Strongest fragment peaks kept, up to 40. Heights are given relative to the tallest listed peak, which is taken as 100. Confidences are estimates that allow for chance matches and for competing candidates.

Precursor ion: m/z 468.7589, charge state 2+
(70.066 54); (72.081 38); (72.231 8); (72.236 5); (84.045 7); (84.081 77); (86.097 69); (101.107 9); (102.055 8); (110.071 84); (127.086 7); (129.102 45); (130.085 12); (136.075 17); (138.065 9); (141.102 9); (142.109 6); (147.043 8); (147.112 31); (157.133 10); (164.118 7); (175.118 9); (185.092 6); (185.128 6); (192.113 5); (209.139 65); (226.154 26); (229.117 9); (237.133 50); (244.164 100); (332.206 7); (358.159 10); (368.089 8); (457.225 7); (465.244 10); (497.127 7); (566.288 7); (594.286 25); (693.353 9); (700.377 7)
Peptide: HVLDEVPK 99%
Modified residues: none; Calculated mass: 935.5076 Da; Precursor error: -4.7 ppm; Matched intensity: 85%; Cleavages seen: 5 of 7; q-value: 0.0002; Protein: Putative ATPase, AAA family (NITMOv2_0800, A0A0K2G8G9); Protein's organism: Nitrospira moscoviensis
Peaks accounted for:
(70.066 54) = P immonium; (72.081 38) = V immonium; (72.231 8) = n/a; (72.236 5) = n/a; (84.045 7) = E-H2O immonium; (84.081 77) = K-NH3 immonium; (86.097 69) = L/I immonium; (101.107 9) = K immonium; (102.055 8) = E immonium; (110.071 84) = H immonium; (127.086 7) = n/a; (129.102 45) = y1-H2O; (130.085 12) = y1-NH3; (136.075 17) = n/a; (138.065 9) = n/a; (141.102 9) = n/a; (142.109 6) = n/a; (147.043 8) = n/a; (147.112 31) = y1; (157.133 10) = n/a; (164.118 7) = n/a; (175.118 9) = n/a; (185.092 6) = n/a; (185.128 6) = n/a; (192.113 5) = n/a; (209.139 65) = a2; (226.154 26) = y2-H2O; (229.117 9) = internal LD; (237.133 50) = b2; (244.164 100) = y2; (332.206 7) = b3-H2O; (358.159 10) = internal LDE; (368.089 8) = n/a; (457.225 7) = internal VLDE; (465.244 10) = b4; (497.127 7) = n/a; (566.288 7) = a5; (594.286 25) = b5; (693.353 9) = b6; (700.377 7) = n/a

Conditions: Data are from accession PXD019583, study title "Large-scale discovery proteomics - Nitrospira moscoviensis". Origin (species): Nitrospira moscoviensis. Sample conditions: run type: fraction series; strain: M-1; genome: NZ_CP011801.1; material: cells; medium: NOB mineral salts medium with nitrite; setting: membrane bioreactor, steady state; extract: soluble protein fraction, high pH reversed-phase fractionated; fraction: high pH fraction 2. Digest: trypsin. The mass spectrometer was Q Exactive.